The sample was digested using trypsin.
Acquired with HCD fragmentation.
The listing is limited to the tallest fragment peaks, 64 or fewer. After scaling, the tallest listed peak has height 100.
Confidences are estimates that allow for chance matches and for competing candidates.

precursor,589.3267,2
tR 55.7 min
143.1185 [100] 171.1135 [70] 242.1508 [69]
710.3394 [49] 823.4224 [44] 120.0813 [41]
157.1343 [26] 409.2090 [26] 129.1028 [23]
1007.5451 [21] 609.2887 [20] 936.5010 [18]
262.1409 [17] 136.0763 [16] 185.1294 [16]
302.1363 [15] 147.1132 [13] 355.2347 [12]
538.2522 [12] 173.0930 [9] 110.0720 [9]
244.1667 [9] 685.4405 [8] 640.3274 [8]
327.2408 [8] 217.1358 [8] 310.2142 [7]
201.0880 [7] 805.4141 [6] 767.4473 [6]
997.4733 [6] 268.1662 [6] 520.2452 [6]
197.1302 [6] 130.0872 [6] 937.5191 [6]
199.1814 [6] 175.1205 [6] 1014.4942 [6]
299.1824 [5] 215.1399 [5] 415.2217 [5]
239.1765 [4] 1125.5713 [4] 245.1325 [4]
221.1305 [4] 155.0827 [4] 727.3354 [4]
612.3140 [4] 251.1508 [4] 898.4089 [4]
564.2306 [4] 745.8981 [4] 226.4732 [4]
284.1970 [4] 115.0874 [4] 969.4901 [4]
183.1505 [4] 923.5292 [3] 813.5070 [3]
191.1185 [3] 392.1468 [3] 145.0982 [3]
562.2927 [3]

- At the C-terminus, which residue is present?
  Residue: lysine (K).

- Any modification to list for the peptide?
  No modifications to list.

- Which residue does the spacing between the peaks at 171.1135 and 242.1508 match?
  Gap 71.0373: alanine (A), residue mass 71.0371.

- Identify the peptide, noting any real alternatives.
  GIALLTAEFDK
Confidence: 0.99
Alternatives: none in contention

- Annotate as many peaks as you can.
  147.11 = y1, 262.14 = y2, 409.21 = y3, 538.25 = y4, 609.29 = y5, 710.34 = y6, 823.42 = y7, 936.50 = y8, 1007.55 = y9, 171.11 = b2, 242.15 = b3, 355.23 = b4, 129.10 = y1-H2O, 130.09 = y1-NH3, 520.25 = y4-H2O, 805.41 = y7-H2O, 143.12 = a2, 327.24 = a4, 145.10 = int. TA-CO, 155.08 = int. TA-H2O, 157.13 = int. IA-CO, 173.09 = int. TA, 185.13 = int. IA, 197.13 = int. LT-H2O, 201.09 = int. AE, 215.14 = int. LT, 302.14 = int. TAE, 392.15 = int. EFD, 415.22 = int. LTAE, 120.08 = F immonium
Probable co-eluting peptide: AARPVDNGDTKPGPIPFFAAGVSSVIHPK [z=5] - 244.17 = y2, 299.18 = b3, 767.45 = y7, 923.53 = y9, 997.47 = b10, 1125.57 = b11